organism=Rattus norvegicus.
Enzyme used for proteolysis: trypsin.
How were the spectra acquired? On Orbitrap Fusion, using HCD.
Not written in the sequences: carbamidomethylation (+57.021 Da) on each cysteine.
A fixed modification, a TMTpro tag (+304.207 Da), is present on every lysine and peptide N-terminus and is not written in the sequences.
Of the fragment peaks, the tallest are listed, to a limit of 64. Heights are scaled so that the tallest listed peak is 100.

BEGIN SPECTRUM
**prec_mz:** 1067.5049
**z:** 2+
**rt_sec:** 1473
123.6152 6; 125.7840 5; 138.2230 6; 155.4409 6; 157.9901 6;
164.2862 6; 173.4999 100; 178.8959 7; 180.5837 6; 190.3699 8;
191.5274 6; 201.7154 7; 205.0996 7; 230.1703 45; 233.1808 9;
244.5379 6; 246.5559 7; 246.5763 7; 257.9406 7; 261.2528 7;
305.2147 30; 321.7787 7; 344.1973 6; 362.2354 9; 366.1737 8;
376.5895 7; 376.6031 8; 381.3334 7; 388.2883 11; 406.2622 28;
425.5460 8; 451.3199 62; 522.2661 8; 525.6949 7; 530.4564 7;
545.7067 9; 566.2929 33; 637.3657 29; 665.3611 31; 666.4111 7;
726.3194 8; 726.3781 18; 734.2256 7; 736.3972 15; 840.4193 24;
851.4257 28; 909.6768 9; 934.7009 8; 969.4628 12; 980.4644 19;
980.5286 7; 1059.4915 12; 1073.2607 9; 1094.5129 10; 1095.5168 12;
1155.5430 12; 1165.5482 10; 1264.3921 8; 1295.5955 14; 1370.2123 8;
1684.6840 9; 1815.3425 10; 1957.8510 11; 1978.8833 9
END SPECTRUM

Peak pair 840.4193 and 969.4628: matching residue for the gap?
Gap: 129.0435 | Match: glutamate (E) | Residue mass: 129.0426

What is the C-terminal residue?
The residue is lysine (K).

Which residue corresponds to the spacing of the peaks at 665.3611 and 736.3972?
The gap is 71.0361, which matches alanine (A), residue mass 71.0371.

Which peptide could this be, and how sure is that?
TCVADENAENCDK
Match confidence: secure
Next best: none close

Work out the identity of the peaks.
451.3199 y1 | 726.3781 y3 | 840.4193 y4 | 969.4628 y5 | 406.2622 b1 | 566.2929 b2 | 665.3611 b3 | 736.3972 b4 | 851.4257 b5 | 980.4644 b6 | 1094.5129 b7 | 1165.5482 b8 | 726.3194 y10-H2O++ | 637.3657 a3 | 305.2147 whole tag | 1095.5168 b7 M+1

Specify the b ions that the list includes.
b1, b2, b3, b4, b5, b6, b7 and b8.

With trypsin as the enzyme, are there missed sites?
No site was missed.

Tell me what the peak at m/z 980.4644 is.
m/z 980.4644 is identified as b6, representing the first 6 residues (TCVADE), charge 1+.